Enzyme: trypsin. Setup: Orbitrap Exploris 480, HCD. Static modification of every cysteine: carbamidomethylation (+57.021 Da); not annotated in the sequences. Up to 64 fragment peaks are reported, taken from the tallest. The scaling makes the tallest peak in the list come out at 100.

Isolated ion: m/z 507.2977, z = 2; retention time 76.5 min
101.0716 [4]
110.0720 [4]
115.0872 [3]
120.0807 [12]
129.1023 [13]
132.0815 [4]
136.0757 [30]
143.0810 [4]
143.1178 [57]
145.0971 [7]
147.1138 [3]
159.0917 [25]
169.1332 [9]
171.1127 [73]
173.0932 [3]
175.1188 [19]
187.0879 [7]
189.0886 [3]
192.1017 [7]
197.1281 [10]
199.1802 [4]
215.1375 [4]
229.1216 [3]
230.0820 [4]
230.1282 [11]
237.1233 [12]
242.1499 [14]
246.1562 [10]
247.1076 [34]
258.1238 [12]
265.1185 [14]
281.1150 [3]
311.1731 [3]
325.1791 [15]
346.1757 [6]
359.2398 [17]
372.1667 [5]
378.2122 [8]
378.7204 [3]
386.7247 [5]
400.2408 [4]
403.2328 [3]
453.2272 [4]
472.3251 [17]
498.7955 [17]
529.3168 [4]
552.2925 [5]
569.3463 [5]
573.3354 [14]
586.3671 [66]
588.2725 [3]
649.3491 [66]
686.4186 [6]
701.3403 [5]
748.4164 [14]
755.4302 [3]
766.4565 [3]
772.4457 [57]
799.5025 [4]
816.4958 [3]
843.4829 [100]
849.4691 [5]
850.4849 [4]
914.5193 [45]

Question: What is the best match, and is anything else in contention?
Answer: VAAWNLLAR (almost certain, 99%)

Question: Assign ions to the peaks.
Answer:
175.1188  y1
246.1562  y2
359.2398  y3
472.3251  y4
586.3671  y5
772.4457  y6
386.7247  y6²⁺
843.4829  y7
914.5193  y8
171.1127  b2
242.1499  b3
378.2122  y6-NH3²⁺
143.1178  a2
115.0872  int(AA-CO)
143.0810  int(AA)
230.1282  int(AW-CO)
258.1238  int(AW)
372.1667  int(AWN)
159.0917  imm(W)
Likely interfering peptide: YTVPVMFR (2+), giving b2 265.1185, y3 453.2272, y4 552.2925, y5 649.3491, y6 748.4164, y7 849.4691